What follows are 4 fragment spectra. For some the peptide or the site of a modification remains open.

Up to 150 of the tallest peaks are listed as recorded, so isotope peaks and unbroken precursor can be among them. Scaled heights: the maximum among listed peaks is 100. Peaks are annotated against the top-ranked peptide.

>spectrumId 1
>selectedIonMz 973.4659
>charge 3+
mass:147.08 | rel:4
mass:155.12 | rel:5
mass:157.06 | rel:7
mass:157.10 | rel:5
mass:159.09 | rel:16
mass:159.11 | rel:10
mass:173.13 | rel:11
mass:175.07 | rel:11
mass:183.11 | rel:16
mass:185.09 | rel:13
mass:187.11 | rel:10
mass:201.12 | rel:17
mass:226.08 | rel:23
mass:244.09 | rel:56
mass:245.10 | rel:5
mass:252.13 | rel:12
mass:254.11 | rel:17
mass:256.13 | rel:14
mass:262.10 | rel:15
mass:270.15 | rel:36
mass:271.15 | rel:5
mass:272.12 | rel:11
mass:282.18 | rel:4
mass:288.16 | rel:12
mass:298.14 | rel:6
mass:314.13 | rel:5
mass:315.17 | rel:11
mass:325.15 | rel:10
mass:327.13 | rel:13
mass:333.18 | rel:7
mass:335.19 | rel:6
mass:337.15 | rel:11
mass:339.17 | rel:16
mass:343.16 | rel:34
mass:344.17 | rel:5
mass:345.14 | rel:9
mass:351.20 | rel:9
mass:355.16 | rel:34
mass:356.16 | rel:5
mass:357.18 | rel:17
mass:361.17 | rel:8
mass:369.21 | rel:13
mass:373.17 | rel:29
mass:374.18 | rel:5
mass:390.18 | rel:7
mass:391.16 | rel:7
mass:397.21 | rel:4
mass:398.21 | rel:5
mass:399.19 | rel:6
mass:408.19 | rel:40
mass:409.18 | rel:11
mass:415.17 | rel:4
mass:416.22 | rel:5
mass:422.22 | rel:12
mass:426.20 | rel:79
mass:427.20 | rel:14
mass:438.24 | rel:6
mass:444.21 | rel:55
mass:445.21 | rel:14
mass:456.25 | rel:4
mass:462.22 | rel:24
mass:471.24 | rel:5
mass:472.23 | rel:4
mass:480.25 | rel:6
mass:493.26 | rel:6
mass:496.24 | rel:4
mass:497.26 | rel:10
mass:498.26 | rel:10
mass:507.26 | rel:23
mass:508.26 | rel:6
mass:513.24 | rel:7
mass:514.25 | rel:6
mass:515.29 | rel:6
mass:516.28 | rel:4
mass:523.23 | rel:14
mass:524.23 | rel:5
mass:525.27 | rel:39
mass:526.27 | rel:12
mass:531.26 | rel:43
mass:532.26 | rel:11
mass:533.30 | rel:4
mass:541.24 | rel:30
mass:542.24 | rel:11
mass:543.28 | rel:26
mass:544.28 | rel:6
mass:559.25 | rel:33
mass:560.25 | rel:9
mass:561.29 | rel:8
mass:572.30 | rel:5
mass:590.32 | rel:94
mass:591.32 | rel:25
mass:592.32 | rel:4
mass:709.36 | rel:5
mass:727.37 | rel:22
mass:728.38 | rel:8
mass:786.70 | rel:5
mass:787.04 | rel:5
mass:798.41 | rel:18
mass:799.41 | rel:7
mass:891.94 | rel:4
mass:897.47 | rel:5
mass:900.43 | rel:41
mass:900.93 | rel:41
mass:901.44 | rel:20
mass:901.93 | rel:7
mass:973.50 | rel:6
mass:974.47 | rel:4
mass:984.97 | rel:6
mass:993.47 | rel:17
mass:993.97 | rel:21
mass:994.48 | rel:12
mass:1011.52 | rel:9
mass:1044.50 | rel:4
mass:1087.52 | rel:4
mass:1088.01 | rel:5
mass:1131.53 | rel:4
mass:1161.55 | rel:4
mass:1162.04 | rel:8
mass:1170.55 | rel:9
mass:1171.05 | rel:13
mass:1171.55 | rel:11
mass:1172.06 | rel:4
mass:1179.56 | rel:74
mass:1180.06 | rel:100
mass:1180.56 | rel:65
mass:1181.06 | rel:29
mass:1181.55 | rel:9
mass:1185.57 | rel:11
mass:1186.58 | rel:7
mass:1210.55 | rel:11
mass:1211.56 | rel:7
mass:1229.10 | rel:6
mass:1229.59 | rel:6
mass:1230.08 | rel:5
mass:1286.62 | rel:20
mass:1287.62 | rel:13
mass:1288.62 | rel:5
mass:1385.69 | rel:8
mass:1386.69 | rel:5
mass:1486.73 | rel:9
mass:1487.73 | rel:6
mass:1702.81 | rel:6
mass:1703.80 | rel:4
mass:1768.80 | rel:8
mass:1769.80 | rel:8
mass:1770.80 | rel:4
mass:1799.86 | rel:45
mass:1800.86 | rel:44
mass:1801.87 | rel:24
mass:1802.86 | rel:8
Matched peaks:
426.20	y4-H2O
1179.56	b9-NH3
244.09	y2
444.21	y4
531.26	y5
900.43	y9
226.08	y2-H2O
357.18	y3
993.47	b8-NH3
339.17	y3-H2O
183.11	b3++
159.09	immonium W
445.21	y4 13C
337.15	b6++
1185.57	b19-H2O++
532.26	y5 13C
1011.52	b16-H3PO4++
513.24	y5-H2O
147.08	y1
Rank 1: LIHPPDT[+79.9663]RWIS[+79.9663]VWAWTGNPSSIPK (confidence 85%); alternatively LIHPPDTRWIS[+79.9663]VWAWT[+79.9663]GNPSSIPK (confidence 10%)
Mods: phosphorylation on T7 and phosphorylation on S11; Error: +1.4 ppm; Order taken from the database: L1-H3, P4-D6, T7-W15, T16-P19

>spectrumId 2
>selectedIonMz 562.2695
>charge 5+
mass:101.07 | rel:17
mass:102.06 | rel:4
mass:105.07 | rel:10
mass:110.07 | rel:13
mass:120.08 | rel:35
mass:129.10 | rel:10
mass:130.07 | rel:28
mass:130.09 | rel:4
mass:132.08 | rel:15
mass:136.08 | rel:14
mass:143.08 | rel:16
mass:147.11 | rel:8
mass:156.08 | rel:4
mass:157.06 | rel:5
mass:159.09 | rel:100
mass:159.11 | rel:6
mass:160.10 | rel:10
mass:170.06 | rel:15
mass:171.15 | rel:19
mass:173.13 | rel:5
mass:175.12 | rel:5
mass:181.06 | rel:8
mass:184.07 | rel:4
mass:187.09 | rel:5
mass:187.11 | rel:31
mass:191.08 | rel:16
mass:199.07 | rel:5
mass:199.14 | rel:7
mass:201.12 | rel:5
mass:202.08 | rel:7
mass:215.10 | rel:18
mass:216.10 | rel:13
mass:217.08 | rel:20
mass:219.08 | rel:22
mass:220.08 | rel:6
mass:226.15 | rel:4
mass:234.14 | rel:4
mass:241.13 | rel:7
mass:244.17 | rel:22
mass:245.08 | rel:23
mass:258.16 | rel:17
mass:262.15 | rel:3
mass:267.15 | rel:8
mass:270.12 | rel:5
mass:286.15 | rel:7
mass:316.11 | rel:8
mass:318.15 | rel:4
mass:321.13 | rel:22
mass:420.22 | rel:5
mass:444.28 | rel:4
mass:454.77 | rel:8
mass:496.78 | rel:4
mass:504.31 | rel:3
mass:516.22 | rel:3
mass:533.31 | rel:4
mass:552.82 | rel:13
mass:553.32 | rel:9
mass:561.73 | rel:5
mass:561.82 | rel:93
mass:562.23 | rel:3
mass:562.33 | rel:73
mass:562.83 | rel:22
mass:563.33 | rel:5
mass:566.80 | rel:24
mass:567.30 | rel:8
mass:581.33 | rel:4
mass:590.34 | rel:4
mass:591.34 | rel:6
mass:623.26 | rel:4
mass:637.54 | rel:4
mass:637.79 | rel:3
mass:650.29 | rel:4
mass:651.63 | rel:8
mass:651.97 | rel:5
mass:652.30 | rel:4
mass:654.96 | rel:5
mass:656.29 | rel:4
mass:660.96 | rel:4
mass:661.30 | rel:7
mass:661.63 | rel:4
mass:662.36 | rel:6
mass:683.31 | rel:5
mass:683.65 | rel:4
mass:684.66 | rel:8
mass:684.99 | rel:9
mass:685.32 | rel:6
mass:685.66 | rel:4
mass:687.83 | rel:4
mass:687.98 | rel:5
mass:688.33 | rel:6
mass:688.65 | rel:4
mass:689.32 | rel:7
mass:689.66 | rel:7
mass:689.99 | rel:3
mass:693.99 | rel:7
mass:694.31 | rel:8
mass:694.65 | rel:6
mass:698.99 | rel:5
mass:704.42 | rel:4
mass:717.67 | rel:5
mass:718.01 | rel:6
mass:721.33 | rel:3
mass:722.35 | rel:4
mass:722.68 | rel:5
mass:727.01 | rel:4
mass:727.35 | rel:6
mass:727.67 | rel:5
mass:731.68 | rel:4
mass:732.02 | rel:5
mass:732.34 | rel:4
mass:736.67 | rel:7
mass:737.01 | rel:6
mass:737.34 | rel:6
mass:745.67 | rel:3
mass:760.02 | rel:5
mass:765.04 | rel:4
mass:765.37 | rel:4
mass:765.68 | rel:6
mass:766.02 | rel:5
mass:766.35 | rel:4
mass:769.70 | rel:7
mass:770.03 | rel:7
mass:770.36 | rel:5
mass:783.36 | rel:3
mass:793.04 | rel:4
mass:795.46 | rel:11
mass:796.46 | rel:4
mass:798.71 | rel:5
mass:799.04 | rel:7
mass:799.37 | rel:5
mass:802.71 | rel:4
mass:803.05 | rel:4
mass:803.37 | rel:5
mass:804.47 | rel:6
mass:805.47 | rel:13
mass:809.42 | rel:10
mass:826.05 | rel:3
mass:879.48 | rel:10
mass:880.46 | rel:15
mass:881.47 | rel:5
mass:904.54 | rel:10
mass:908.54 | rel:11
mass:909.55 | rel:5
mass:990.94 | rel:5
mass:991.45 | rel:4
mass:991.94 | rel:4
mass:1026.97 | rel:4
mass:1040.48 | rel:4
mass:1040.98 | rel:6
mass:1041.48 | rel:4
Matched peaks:
130.07	y1-NH3
244.17	y2
171.15	y3++
110.07	immonium H
552.82	b14+++
809.42	b7-NH3
129.10	y1-H2O
553.32	y5
147.11	y1
Rank 1: AQERNRAGEVLS[+79.9663]S[+79.9663]PLM[+15.9949]HEAVLPPK selected as M+2 (confidence 50%); alternatively AQ[+0.9840]ERNRAGEVLS[+79.9663]S[+79.9663]PLM[+15.9949]HEAVLPPK selected as M+1 (confidence 40%); alternatively AQERN[+0.9840]RAGEVLS[+79.9663]S[+79.9663]PLM[+15.9949]HEAVLPPK selected as M+1 (confidence 5%)

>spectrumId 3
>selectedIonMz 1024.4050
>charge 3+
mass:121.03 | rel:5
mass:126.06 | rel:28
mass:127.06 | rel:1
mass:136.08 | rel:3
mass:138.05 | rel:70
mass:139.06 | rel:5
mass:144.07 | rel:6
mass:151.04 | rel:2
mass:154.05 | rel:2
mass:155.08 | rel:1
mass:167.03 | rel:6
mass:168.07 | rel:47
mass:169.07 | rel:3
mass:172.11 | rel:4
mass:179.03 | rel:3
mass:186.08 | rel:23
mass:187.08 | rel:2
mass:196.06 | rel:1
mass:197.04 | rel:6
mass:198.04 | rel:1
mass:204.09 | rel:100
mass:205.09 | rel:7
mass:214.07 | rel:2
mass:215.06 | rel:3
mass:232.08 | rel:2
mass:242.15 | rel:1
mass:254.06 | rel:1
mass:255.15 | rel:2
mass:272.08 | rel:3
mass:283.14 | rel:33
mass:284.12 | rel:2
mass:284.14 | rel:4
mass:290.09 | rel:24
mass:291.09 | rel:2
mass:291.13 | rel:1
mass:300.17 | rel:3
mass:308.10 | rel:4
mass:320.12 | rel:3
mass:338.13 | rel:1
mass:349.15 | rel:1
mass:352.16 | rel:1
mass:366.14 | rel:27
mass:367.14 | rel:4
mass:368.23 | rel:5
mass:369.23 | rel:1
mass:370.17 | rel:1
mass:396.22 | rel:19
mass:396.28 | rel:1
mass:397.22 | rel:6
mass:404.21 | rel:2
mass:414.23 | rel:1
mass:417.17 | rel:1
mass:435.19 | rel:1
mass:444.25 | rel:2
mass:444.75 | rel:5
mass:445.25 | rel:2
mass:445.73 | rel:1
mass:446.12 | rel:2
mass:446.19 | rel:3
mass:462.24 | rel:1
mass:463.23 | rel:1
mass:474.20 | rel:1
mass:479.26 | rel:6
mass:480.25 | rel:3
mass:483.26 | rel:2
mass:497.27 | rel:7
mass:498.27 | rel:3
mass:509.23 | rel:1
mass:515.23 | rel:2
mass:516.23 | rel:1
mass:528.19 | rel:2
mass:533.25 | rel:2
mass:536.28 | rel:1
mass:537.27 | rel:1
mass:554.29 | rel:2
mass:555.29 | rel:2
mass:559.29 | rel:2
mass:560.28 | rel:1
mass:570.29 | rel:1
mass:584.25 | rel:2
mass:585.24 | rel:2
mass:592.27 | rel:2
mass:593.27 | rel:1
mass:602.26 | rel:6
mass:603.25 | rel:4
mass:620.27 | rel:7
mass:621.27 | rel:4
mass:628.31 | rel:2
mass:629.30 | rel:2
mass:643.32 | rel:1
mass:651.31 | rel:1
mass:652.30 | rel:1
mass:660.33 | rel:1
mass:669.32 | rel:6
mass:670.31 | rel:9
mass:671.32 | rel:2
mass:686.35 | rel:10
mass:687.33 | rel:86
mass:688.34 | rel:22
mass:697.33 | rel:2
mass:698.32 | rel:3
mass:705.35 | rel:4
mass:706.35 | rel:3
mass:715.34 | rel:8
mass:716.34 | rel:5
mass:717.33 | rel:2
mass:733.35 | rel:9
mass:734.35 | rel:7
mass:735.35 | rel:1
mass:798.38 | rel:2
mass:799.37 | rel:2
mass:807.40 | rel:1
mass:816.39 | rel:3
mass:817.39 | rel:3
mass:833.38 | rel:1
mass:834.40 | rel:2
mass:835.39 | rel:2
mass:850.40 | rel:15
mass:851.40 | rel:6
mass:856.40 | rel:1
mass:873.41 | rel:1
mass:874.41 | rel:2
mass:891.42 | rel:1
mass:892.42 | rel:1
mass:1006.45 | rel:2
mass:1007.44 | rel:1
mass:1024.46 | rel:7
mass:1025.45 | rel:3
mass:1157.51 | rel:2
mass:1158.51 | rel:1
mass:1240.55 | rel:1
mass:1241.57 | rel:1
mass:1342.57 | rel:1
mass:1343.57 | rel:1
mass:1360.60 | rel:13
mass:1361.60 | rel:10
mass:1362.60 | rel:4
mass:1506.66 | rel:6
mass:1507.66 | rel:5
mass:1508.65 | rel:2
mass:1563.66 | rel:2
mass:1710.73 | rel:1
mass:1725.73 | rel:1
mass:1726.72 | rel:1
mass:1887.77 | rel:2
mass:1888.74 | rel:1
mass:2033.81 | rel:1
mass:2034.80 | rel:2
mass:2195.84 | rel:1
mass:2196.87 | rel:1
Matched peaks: no assignments
Rank 1: no reliable match

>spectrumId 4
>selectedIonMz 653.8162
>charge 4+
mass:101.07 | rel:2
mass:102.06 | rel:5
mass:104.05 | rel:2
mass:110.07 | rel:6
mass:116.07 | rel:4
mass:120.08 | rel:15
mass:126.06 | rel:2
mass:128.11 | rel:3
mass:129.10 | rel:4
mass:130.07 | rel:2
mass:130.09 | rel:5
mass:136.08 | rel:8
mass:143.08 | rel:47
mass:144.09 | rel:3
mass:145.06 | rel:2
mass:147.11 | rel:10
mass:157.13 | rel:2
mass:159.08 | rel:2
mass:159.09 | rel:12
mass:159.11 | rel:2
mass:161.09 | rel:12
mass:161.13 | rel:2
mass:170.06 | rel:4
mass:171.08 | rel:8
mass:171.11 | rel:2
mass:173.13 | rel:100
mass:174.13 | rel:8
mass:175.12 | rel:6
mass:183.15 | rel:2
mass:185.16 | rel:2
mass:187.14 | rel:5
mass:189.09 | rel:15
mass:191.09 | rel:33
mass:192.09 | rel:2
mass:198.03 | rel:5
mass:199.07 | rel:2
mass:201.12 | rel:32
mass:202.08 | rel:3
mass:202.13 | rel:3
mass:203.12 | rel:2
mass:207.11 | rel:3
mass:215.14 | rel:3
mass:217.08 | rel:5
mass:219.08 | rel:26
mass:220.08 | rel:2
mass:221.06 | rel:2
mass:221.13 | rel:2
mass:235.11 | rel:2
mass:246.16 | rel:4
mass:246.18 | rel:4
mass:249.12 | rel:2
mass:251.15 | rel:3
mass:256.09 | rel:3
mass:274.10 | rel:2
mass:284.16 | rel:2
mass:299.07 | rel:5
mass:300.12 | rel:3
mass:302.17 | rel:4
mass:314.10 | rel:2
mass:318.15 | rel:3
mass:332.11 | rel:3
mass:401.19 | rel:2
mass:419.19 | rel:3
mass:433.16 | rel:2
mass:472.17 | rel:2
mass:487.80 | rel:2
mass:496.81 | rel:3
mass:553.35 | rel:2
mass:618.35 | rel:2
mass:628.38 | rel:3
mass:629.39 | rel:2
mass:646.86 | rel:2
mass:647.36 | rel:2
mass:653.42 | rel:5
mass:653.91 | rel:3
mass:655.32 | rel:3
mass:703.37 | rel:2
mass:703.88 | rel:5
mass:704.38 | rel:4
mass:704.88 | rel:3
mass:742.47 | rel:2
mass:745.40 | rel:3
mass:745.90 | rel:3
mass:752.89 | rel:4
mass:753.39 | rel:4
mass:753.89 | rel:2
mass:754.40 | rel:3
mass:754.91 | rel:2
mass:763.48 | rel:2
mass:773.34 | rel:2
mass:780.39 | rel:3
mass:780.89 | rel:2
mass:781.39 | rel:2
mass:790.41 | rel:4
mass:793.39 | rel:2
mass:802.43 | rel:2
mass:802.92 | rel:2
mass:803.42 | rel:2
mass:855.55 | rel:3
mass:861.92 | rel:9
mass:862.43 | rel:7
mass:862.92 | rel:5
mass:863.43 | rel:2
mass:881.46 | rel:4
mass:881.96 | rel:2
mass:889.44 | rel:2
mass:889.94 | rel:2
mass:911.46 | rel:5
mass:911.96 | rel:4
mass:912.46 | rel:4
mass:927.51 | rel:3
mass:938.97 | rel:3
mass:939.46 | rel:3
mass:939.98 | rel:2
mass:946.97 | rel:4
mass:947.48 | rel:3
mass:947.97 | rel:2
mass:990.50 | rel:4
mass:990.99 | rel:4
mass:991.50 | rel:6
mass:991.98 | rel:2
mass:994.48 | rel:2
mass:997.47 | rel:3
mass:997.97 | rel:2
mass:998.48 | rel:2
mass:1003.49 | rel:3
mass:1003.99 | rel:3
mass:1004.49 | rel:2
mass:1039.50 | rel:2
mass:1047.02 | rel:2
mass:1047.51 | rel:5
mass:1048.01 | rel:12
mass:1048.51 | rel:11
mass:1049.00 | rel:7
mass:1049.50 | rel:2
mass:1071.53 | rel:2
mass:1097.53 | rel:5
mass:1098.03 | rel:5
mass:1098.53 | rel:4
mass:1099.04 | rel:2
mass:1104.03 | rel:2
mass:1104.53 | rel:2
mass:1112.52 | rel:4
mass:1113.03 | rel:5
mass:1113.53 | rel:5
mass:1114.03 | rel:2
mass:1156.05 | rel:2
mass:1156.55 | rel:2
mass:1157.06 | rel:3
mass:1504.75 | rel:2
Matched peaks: no assignments
Rank 1: unassigned

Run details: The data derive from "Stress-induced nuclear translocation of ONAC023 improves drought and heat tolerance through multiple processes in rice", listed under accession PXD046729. Sampled organism(s): Oryza sativa. Sample details: strain: Zhonghua 11 (japonica); material: seedlings; extract: anti-FLAG immunoprecipitation, in-gel trypsin digest. The experiment used LTQ Orbitrap Velos as its mass spectrometer. Fragment m/z values are accurate only to about 0.5.